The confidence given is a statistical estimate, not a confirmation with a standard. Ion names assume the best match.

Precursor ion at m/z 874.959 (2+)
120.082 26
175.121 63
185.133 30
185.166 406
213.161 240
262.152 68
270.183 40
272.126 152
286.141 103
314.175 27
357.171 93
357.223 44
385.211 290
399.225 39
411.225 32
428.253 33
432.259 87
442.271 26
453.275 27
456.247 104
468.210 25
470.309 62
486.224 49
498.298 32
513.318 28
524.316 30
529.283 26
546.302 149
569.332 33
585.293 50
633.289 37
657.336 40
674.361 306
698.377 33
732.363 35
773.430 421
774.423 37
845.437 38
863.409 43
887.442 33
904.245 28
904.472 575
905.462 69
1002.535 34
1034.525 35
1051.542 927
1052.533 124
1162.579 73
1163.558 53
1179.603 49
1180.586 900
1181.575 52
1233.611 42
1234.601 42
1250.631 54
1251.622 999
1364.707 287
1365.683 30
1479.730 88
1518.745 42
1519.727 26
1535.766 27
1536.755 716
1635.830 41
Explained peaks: 1251.622 (y11), 1051.542 (y9), 1180.586 (y10), 1536.755 (y14), 904.472 (y8), 773.430 (y7), 185.166 (a2), 674.361 (y6), 385.211 (b4), 1364.707 (y12), 213.161 (b2), 272.126 (internal VGD), 546.302 (y5), 286.141 (internal GDL), 1479.730 (y13), 432.259 (y4), 1162.579 (y10-H2O), 262.152 (y2), 175.121 (y1), 1163.558 (y10-NH3), 357.223 (y3-H2O), 1518.745 (y14-H2O), 1234.601 (y11-NH3), 1233.611 (y11-H2O), 1635.830 (y15), 657.336 (y6-NH3), 270.183 (b3), 845.437 (b8), 569.332 (b6), 698.377 (b7), 887.442 (y8-NH3), 498.298 (b5), 314.175 (internal LAQ[Deamidated]), 120.082 (imm(F)), 1519.727 (y14-NH3)
What it could be:
* IVGDLAQ[Deamidated]FMVQNGLSR (confidence 99%)
Modified residues: deamidation on Q7
Elemental formula: C76H125N21O24S
Bonds covered: 14 of 15
Protein: Pyruvate carboxylase, mitochondrial (PC, P11498)
Residues: 913-928
Protein's organism: Homo sapiens
Measured neutral mass: 1747.903 Da
Order not fixed by the main ion series: G13-L14

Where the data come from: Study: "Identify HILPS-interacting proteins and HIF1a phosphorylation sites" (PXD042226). The sample under study is from Homo sapiens. Recorded for this sample: material: RNA pull-down eluate; treatment: bait: biotinylated antisense HILPS RNA (control). Protease for the digest: trypsin. Mass spectrometer Q Exactive, fragmentation HCD.